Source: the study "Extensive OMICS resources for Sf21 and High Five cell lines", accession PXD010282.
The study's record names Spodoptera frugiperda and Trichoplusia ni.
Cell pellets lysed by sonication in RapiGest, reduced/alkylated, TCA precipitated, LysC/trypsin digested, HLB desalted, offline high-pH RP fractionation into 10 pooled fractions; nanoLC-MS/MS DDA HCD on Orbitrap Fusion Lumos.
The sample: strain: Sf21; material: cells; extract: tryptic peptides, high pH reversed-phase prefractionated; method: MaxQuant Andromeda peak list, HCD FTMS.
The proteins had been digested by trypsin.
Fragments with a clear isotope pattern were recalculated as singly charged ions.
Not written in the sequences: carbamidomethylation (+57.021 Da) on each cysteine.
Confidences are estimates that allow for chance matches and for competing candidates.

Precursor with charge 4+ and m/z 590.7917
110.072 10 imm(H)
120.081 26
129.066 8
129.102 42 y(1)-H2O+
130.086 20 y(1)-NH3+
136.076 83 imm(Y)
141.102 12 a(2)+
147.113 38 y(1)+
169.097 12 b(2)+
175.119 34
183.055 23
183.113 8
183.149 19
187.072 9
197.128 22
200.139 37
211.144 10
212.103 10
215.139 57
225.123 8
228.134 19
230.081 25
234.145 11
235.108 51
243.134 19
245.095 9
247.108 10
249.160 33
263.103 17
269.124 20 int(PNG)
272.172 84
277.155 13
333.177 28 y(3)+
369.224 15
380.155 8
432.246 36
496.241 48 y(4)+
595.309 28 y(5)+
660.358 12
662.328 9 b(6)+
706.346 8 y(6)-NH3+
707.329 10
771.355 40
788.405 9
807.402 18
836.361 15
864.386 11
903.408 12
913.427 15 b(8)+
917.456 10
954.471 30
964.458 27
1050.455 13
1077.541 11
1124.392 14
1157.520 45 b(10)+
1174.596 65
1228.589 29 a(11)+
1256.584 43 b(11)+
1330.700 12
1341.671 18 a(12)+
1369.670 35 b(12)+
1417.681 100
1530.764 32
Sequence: APLNEHNHPM[+15.9949]VLPNGQVYGEK (confidence 99%)
Error: -0.1 ppm
Share of listed intensity explained: 34%
Bonds covered: 10 of 20
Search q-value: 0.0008
From protein: E3 ubiquitin-protein transferase MAEA (LOC118270338, A0A2H1W8V7)
Residues: 342-362
Protein's organism: Spodoptera frugiperda
Precursor neutral mass: 2359.138 Da
Order not fixed by the main ion series: A1-P2, L3-H6, N7-H8, P9-M10, P13-Q16, G19-E20